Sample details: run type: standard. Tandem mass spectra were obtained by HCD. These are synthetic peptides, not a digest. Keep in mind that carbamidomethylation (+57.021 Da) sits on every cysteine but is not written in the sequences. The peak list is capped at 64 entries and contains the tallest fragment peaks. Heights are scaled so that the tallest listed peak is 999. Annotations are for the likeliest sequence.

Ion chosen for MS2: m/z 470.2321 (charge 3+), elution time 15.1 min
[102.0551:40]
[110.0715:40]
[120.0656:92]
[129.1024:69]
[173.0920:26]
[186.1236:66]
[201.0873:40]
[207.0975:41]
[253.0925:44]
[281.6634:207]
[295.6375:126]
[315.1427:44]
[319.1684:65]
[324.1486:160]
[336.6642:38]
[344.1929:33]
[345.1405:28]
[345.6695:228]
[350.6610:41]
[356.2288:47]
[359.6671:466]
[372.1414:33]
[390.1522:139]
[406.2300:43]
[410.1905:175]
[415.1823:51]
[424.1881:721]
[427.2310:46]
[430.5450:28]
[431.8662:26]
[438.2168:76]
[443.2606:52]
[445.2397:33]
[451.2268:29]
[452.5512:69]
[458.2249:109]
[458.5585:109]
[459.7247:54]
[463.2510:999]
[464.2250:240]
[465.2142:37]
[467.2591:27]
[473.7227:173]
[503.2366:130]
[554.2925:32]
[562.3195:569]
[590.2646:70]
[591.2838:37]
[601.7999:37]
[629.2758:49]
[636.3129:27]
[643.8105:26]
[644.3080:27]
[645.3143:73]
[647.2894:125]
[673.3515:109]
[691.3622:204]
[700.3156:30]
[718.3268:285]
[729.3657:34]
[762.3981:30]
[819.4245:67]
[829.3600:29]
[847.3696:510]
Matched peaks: 120.07: y1 +T; 207.10: y2 +S; 406.23: y4 +KA; 463.25: y5 +G; 562.32: y6 +V; 281.66: y6^2+; 691.36: y7 +E; 762.40: y8 +A; 819.42: y9 +G; 253.09: b2 +DH; 390.15: b3 +H; 503.24: b4 +I; 590.26: b5 +S; 295.64: b5^2+; 647.29: b6 +G; 324.15: b6^2+; 718.33: b7 +A; 359.67: b7^2+; 847.37: b8 +E; 424.19: b8^2+; 473.72: b9^2+ +V; 601.80: b12^2+ +GKA; 645.31: b13^2+ +S; 102.06: y1-H2O; 445.24: y5-H2O; 673.35: y7-H2O; 372.14: b3-H2O; 629.28: b6-H2O; 315.14: b6-H2O^2+; 700.32: b7-H2O; 350.66: b7-H2O^2+; 829.36: b8-H2O; 415.18: b8-H2O^2+; 636.31: b13-H2O^2+; 464.23: prec-H2O^3+; 173.09: internal-AE-CO; 186.12: internal-GK; 201.09: internal-AE; 344.19: internal-GKAS; 345.14: internal-SGAE; 356.23: internal-VGKA; 110.07: imm. H
Hits:
  DHHISGAEVGKAST (confident)
Modified residues: none
Formula: C58H93N19O22
Precursor error: +0.2 ppm
Intensity explained: 82%
Precursor neutral mass: 1407.674 Da
Residues the ladder does not order: D1-H2, K11-A12